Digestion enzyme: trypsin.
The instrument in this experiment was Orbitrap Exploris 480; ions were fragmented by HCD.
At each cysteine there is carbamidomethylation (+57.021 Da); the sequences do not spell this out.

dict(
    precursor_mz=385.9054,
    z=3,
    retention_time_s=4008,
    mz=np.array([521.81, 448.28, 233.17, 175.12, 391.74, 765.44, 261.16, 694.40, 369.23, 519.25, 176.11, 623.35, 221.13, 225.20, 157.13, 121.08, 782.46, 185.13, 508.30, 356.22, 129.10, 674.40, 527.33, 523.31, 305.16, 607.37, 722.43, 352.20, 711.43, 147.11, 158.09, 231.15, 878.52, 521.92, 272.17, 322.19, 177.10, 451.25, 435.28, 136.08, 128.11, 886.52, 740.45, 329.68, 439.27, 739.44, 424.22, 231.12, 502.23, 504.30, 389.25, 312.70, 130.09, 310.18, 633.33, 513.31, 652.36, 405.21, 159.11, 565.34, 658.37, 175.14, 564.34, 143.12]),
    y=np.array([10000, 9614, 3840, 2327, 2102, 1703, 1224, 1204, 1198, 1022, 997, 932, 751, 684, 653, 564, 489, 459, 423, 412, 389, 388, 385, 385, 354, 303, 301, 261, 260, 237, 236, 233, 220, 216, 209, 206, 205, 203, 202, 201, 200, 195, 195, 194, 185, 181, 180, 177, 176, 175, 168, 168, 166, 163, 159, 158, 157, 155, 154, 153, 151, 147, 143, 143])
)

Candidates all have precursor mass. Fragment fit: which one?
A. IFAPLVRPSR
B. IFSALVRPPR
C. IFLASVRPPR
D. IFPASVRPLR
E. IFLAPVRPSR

C fits best.

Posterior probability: 99%
Labelled peaks: 521.81: y(9) 2+; 448.28: y(8) 2+; 233.17: a(2); 175.12: y(1); 391.74: y(7) 2+; 765.44: y(7)-NH3; 261.16: b(2); 694.40: y(6)-NH3; 369.23: y(3); 157.13: LA-CO internal; 782.46: y(7); 185.13: LA internal; 508.30: y(4)-NH3; 356.22: y(6) 2+; 607.37: y(5)-NH3; 352.20: y(3)-NH3; 711.43: y(6); 158.09: y(1)-NH3; 878.52: y(8)-NH3; 439.27: y(8)-H2O 2+; 312.70: y(5) 2+